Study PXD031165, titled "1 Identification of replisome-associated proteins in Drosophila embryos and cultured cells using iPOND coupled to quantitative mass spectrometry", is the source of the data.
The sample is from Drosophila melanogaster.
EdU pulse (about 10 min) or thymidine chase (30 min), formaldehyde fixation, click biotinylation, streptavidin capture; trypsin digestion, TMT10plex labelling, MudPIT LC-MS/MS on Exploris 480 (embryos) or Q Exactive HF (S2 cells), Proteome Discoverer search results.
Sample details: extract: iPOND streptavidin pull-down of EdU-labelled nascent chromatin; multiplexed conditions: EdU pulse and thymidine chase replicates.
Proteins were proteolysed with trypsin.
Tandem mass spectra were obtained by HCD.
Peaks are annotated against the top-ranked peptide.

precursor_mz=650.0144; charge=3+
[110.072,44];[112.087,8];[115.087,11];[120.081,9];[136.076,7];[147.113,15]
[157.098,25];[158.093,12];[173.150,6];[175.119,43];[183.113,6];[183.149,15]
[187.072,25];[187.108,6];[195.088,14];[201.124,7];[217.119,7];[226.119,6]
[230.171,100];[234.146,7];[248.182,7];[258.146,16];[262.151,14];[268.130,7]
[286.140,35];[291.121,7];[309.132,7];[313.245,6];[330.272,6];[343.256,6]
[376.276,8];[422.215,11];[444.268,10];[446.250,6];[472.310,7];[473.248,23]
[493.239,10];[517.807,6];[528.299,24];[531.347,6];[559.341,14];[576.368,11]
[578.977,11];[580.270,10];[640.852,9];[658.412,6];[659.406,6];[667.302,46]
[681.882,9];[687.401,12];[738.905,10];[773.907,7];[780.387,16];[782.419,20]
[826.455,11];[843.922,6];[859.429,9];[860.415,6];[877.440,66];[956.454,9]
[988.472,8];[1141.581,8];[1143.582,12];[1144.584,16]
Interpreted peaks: {"175.119": "y1", "262.151": "y2", "493.239": "y5", "580.270": "y6", "667.302": "y7", "780.387": "y8", "877.440": "y9", "681.882": "y11++", "738.905": "y12++", "782.419": "y13++", "157.098": "b2", "286.140": "b3", "158.093": "y1-NH3", "859.429": "y9-H2O", "860.415": "y9-NH3", "988.472": "y10-NH3", "773.907": "y13-NH3++", "268.130": "b3-H2O", "258.146": "a3", "559.341": "int. SNK[+229.1629]", "658.412": "int. VSNK[+229.1629]", "687.401": "int. SNK[+229.1629]Q", "112.087": "Imm-R-NH3", "230.171": "intact tag"}
Rank 1: VGEVSNK[+229.1629]QPLSSGSSSR (confidence 99%)
Molecular formula: C77[13C]4H139N24[15N]O30; Observed mass: 1947.021 Da